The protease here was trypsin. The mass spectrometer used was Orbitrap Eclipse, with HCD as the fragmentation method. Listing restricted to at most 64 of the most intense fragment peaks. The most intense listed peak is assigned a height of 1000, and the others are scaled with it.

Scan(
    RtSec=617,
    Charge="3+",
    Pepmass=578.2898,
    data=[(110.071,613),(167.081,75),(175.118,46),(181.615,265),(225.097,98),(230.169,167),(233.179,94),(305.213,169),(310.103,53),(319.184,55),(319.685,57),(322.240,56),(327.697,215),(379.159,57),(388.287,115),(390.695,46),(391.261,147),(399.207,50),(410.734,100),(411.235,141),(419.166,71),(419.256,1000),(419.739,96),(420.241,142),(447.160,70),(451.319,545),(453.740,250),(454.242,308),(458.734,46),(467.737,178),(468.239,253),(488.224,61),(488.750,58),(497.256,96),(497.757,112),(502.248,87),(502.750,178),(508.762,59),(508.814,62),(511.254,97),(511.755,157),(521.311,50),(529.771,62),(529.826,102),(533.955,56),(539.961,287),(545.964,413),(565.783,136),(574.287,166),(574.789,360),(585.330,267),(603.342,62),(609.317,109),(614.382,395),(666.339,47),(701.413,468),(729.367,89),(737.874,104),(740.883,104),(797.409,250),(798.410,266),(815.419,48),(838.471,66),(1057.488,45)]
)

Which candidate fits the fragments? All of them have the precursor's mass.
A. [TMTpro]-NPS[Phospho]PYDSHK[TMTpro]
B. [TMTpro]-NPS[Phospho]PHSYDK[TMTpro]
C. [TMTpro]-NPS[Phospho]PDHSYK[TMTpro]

Option C.

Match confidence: very high, 99%
Fragment ions: imm. H at 110.071; int. HS at 225.097; whole tag at 305.213; a(1) at 391.261; y(4)-H2O++ at 410.734; b(1) at 419.256; y(4)++ at 419.739; y(1) at 451.319; b(6)-H3PO4++ at 467.737; b(7)-H3PO4++ at 511.254; b(3)-H3PO4 at 585.330; y(2) at 614.382; y(3) at 701.413; b(5)-H3PO4 at 797.409; y(4) at 838.471